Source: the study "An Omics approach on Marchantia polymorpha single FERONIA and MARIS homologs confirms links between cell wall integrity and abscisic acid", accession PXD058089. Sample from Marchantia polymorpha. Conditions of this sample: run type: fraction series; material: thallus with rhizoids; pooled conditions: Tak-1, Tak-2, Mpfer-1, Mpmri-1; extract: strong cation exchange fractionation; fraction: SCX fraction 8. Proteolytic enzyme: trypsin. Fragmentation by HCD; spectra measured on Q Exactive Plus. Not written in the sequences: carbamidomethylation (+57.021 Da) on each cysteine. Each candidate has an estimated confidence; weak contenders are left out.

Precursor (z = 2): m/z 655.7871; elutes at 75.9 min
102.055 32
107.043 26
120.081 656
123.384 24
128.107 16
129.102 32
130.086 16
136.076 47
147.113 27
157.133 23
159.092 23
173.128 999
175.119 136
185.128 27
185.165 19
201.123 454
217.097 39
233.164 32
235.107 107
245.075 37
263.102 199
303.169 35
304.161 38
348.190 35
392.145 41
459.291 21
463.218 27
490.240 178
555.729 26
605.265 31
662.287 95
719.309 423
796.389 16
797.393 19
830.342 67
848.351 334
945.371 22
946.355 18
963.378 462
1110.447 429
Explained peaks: {"y1": 175.119, "y2": 304.161, "y3": 490.240, "y4": 605.265, "y5": 662.287, "y6": 719.309, "y7": 848.351, "y8": 963.378, "y9": 1110.447, "y9^2+": 555.729, "b2": 201.123, "b3": 348.190, "b4": 463.218, "y7-H2O": 830.342, "y8-H2O": 945.371, "y8-NH3": 946.355, "a2": 173.128, "int FD-CO": 235.107, "int DE": 245.075, "int FD": 263.102, "int FDE": 392.145, "immonium E": 102.055, "immonium F": 120.081, "immonium W": 159.092}
Top hit: SLFDEGGDWER
Chance of being right: 99%
PTMs: none | From protein: 26S proteasome regulatory subunit RPN7 (AXG93_2018s1130, A0A176WFP0) | Position in protein: 168-178